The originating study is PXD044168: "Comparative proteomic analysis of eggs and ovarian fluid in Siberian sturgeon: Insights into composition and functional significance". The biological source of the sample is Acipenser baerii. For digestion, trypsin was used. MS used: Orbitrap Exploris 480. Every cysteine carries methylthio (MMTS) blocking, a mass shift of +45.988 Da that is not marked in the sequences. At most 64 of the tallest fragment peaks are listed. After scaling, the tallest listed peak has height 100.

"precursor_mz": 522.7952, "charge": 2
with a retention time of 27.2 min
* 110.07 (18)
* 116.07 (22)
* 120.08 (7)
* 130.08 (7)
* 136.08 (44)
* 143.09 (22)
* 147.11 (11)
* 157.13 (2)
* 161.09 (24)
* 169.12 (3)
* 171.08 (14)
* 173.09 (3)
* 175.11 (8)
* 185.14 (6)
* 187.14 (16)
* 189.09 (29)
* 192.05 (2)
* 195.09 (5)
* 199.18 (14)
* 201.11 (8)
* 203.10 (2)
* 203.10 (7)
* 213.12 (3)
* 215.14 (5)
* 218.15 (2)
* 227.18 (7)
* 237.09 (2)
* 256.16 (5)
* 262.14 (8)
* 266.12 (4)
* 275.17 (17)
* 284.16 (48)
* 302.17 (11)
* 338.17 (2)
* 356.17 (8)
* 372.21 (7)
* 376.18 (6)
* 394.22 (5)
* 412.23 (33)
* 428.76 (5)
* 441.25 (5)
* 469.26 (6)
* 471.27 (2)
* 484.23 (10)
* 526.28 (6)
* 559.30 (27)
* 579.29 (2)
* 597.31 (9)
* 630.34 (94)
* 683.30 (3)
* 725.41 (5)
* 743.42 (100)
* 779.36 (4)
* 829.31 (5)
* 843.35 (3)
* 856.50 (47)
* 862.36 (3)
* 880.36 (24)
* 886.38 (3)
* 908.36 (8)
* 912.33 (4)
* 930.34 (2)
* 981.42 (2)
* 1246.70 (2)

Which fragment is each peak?
y7 743.42; y6 630.34; b3-H2O 284.16; y8 856.50; y4 412.23; b2 189.09; y5 559.30; a2 161.09; immonium H 110.07; y3 275.17; internal-TL-CO 187.14; internal-LL-CO 199.18; b3 302.17; y1 147.11; internal-AFH 356.17; immonium F 120.08; y7^2+ 372.21; internal-LL 227.18; internal-LAFH 469.26; internal-TL 215.14; internal-HG 195.09; y8^2+ 428.76; y4-H2O 394.22; internal-HGA 266.12; y2 218.15

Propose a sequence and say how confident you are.
STLLAFHGAK (99%)

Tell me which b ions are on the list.
b2 and b3.

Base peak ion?
That peak, m/z 743.42, is y7: the last 7 residues (LAFHGAK), charge 1+.